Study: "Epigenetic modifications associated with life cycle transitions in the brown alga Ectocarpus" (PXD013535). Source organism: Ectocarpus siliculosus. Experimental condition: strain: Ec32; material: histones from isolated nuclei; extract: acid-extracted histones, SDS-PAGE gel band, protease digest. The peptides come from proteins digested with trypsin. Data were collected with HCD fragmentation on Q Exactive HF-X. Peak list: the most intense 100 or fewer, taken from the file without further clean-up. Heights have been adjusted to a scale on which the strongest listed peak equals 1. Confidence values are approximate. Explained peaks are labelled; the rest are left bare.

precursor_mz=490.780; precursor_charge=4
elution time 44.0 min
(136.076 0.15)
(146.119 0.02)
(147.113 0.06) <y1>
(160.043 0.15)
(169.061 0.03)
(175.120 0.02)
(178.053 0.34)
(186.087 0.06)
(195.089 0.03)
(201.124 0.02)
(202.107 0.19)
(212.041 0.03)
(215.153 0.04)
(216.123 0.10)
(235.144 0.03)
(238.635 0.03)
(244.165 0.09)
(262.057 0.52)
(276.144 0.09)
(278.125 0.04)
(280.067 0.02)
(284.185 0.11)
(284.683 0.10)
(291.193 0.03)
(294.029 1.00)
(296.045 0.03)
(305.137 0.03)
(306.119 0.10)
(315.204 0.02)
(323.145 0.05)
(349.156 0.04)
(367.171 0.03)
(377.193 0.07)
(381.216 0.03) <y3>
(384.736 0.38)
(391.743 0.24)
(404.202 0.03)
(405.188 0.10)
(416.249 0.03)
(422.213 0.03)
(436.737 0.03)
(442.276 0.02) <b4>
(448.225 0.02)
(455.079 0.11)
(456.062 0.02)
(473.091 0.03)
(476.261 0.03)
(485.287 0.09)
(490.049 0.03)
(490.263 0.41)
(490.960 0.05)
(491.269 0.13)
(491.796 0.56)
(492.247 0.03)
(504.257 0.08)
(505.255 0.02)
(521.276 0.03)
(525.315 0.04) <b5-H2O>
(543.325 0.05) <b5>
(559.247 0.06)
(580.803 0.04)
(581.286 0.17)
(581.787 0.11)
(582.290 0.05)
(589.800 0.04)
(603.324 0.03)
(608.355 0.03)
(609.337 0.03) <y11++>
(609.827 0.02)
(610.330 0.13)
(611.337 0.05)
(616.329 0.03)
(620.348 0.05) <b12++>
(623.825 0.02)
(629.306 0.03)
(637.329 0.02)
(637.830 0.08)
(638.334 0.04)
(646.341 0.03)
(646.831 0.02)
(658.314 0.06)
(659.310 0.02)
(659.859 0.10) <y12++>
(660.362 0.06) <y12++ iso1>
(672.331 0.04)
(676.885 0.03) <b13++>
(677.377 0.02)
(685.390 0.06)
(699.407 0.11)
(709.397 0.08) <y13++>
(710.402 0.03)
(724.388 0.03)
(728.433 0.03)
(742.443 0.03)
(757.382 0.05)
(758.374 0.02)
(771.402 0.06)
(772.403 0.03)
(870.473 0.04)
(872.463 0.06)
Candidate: SRVVTVTGPRGELVQSFK
Posterior probability: 90%
Molecular formula: C86H146N26O26 | Calculated monoisotopic mass: 1959.0902 Da | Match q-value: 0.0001 | Protein match: Large ribosomal subunit protein uL6 alpha-beta domain-containing protein (Esi_0010_0136, D8LC26) | Protein positions: 22-39 | Organism: Ectocarpus siliculosus | Observed mass: 1959.091 Da
Probable co-eluting peptide: QGHVVVATRDDLVGQYVGHTAPK (5+), giving b2 186.087, y2 244.165, y3 315.204, b3 323.145, y4 416.249, b4 422.213, y6 610.330, y8 872.463